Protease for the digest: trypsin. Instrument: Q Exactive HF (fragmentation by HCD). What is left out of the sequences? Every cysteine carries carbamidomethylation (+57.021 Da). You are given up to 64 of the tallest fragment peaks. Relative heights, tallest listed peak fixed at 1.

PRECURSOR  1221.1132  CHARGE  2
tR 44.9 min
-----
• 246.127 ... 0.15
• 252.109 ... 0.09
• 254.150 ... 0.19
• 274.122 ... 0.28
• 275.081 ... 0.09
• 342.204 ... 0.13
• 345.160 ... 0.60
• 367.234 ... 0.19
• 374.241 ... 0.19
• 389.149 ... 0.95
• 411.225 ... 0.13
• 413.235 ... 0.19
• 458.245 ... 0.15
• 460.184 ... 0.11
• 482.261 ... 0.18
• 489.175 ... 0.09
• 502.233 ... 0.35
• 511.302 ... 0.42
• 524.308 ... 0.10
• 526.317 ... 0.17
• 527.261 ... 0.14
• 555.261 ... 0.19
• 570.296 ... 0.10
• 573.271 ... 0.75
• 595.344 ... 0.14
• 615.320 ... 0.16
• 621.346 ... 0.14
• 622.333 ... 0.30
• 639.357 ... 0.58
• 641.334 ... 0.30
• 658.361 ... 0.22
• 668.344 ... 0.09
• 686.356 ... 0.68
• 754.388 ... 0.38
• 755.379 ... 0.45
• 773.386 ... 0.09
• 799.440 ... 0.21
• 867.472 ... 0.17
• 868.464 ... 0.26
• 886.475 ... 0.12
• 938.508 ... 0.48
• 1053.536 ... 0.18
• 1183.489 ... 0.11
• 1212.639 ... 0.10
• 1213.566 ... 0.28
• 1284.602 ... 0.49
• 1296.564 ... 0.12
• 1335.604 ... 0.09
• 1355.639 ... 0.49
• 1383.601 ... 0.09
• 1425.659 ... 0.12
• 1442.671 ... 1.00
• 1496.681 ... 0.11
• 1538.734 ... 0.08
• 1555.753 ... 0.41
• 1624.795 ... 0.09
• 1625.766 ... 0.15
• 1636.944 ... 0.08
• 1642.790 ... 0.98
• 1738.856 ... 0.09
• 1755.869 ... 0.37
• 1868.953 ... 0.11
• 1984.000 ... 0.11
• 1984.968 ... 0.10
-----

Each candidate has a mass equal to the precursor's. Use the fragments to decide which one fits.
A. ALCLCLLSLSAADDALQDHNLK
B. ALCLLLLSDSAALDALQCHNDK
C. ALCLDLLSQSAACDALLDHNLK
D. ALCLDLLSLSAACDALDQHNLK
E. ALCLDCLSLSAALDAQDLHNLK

ALCLDLLSLSAACDALDQHNLK, option D.

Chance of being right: 99%
Interpreted peaks: 374.241 -> y(3) | 511.302 -> y(4) | 639.357 -> y(5) | 754.388 -> y(6) | 867.472 -> y(7) | 938.508 -> y(8) | 1053.536 -> y(9) | 1213.566 -> y(10) | 1284.602 -> y(11) | 1355.639 -> y(12) | 1442.671 -> y(13) | 1555.753 -> y(14) | 1642.790 -> y(15) | 1755.869 -> y(16) | 1868.953 -> y(17) | 1984.000 -> y(18) | 345.160 -> b(3) | 458.245 -> b(4) | 573.271 -> b(5) | 686.356 -> b(6) | 799.440 -> b(7) | 886.475 -> b(8) | 622.333 -> y(5)-17 | 1425.659 -> y(13)-17 | 1538.734 -> y(14)-17 | 1625.766 -> y(15)-17 | 1738.856 -> y(16)-17 | 555.261 -> b(5)-18 | 668.344 -> b(6)-18 | 868.464 -> b(8)-18 | 658.361 -> a(6) | 246.127 -> int LC-28 | 252.109 -> int HN | 274.122 -> int LC | 342.204 -> int LDL | 389.149 -> int CLD | 460.184 -> int CDAL | 502.233 -> int LCLD